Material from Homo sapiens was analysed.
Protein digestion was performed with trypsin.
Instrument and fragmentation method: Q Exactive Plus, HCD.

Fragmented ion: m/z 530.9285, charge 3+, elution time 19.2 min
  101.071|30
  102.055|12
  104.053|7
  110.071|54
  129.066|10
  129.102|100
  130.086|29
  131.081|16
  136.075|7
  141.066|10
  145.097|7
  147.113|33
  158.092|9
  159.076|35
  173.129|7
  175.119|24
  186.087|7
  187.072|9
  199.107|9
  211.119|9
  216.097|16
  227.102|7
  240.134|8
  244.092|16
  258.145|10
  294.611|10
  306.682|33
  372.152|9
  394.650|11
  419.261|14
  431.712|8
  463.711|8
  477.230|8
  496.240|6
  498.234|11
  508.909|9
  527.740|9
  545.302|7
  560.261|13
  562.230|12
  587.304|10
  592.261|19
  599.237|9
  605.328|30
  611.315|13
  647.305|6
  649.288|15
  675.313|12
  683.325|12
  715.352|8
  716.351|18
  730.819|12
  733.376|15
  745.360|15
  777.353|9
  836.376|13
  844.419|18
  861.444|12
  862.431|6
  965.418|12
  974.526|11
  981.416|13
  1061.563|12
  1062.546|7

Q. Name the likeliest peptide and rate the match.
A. TGGADQSLQQGEGSKK
Match probability: 99%
Alternative assignments: none in contention

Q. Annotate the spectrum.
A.
| m/z | ion |
|---|---|
| 101.071 | imm(Q) |
| 102.055 | imm(E) |
| 129.102 | y(1)-H2O |
| 130.086 | y(1)-NH3 |
| 131.081 | a(2) |
| 141.066 | b(2)-H2O |
| 147.113 | y(1) |
| 159.076 | b(2) |
| 186.087 | GGA internal |
| 216.097 | b(3) |
| 244.092 | GAD internal |
| 372.152 | GADQ internal |
| 419.261 | y(4) |
| 599.237 | b(7)-H2O |
| 605.328 | y(6) |
| 716.351 | y(7)-NH3 |
| 733.376 | y(7) |
| 745.360 | y(15)²⁺ |
| 844.419 | y(8)-NH3 |
| 861.444 | y(8) |
| 974.526 | y(9) |
| 1061.563 | y(10) |

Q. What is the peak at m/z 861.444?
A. The peak at m/z 861.444 is the ion y(8), which here means the last 8 residues (QQGEGSKK), charge 1+.

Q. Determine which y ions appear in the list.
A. y1, y4, y6, y7, y8, y9, y10 and y15.